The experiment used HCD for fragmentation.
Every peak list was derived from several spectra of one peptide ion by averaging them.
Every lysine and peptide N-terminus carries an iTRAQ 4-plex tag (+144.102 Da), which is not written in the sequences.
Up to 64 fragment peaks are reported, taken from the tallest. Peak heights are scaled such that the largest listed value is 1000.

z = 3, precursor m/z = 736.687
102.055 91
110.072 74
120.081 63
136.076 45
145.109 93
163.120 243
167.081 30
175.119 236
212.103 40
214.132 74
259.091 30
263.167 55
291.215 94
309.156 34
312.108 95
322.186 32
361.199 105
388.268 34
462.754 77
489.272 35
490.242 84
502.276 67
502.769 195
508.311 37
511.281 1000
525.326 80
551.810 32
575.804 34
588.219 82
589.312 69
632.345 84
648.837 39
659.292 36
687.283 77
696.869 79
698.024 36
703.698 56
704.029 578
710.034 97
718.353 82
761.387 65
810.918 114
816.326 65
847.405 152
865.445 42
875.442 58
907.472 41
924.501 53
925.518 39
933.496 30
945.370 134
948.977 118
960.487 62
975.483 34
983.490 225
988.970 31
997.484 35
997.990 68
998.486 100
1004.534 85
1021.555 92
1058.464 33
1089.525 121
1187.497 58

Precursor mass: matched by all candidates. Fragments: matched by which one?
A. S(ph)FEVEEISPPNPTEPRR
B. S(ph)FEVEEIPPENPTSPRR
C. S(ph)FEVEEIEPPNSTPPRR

Choose C, S(ph)FEVEEIEPPNSTPPRR. The b and y ion matches total 14 for A, 14 for B and 21 for C.

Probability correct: 99%
Fragment assignments: E immonium (102.055); F immonium (120.081); intact tag (145.109); y1 (175.119); internal PN (212.103); internal EE (259.091); y4 2+ (263.167); internal PPN (309.156); b1 (312.108); b2-H3PO4 (361.199); y8 2+ (462.754); b3-H3PO4 (490.242); y9-H2O 2+ (502.276); y9-NH3 2+ (502.769); y9 2+ (511.281); y4 (525.326); y10 2+ (575.804); b3 (588.219); b4-H3PO4 (589.312); y11 2+ (632.345); a4 (659.292); b4 (687.283); y12 2+ (696.869); p-H3PO4 3+ (704.029); b5-H3PO4 (718.353); y13 2+ (761.387); y14 2+ (810.918); b5 (816.326); b6-H3PO4 (847.405); y15 2+ (875.442); y8-NH3 (907.472); y8 (924.501); y8 M+1 (925.518); b6 (945.370); y16 2+ (948.977); b7-H3PO4 (960.487); y9-NH3 (1004.534); y9 (1021.555); b7 (1058.464); b8-H3PO4 (1089.525); b8 (1187.497)